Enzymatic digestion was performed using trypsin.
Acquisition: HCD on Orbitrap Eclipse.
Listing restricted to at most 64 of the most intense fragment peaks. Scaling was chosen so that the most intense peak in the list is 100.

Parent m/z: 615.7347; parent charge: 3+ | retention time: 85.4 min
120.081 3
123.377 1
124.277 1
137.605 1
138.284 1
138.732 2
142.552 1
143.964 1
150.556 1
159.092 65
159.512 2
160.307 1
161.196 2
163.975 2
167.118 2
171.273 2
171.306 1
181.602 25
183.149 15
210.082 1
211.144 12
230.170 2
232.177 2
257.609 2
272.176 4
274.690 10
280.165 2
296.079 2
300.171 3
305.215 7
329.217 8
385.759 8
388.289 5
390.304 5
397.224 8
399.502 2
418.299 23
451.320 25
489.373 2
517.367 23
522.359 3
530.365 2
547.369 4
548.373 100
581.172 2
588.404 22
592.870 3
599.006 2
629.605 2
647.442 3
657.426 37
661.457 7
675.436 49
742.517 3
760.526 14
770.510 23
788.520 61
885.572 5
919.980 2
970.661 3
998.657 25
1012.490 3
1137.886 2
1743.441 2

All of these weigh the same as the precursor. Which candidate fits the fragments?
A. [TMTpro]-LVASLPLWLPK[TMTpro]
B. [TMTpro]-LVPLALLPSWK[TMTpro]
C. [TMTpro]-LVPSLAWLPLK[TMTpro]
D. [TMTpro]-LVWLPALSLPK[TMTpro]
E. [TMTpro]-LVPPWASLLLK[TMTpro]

Answer: A

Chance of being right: 99%
Fragment ions: 159.092 imm(W) | 183.149 internal LP-CO | 211.144 internal LP | 272.176 internal LW-CO | 274.690 y_2 2+ | 300.171 internal LW | 305.215 whole tag | 390.304 a_1 | 397.224 internal PLW | 418.299 b_1 | 451.320 y_1 | 489.373 a_2 | 517.367 b_2 | 530.365 y_2-H2O | 548.373 y_2 | 588.404 b_3 | 647.442 a_4 | 657.426 b_4-H2O | 661.457 y_3 | 675.436 b_4 | 760.526 a_5 | 770.510 b_5-H2O | 788.520 b_5 | 885.572 b_6 | 970.661 a_7 | 998.657 b_7